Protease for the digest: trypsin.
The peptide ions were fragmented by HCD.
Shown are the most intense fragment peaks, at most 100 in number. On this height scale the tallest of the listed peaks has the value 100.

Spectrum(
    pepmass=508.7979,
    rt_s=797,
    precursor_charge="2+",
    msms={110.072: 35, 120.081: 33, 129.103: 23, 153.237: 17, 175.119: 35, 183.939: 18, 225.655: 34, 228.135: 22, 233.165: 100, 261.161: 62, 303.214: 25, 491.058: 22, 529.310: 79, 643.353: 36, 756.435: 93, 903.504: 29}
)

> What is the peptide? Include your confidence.
* IFLNPEKR [0.99]

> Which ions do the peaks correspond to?
y1 175.119
y2 303.214
y4 529.310
y5 643.353
y6 756.435
y7 903.504
b2 261.161
a2 233.165
int(LN) 228.135
imm. F 120.081

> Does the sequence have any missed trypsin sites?
The enzyme failed to cut after K7, giving a count of 1.

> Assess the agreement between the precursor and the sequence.
The m/z calculates to 508.7980, so the error is -0.2 ppm.